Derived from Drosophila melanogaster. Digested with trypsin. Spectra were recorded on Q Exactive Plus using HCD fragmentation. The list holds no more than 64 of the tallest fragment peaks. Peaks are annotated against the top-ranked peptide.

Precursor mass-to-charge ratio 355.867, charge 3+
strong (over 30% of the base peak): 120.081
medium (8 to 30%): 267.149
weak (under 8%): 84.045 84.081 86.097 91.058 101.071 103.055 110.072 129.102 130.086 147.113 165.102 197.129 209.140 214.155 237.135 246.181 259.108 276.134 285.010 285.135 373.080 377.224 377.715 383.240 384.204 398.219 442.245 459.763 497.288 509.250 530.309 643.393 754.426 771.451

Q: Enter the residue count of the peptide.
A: Length: 8 residues.

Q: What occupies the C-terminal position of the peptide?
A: That is lysine (K).

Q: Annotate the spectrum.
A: 120.081 immonium F, 267.149 a2, 377.715 y6-17(2+), 643.393 y5, 276.134 internal-FQ, 530.309 y4, 147.113 y1, 110.072 immonium H, 383.240 y3, 86.097 immonium L/I, 129.102 y1-18, 246.181 y2, 237.135 internal-HV, 130.086 y1-17, 398.219 internal-LFH, 84.081 immonium K-17, 101.071 immonium Q, 285.135 internal-FH, 459.763 y7(2+), 754.426 y6-17, 497.288 internal-LFHV, 384.204 internal-FHV, 84.045 immonium Q-17, 771.451 y6, 209.140 internal-HV-28

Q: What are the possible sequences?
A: FFQLFHVK
Match probability: 99%

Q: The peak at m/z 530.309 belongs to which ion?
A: At m/z 530.309 the ion is y4, which denotes the last 4 residues (FHVK), charge 1+.

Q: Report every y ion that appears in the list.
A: y1, y2, y3, y4, y5, y6 and y7.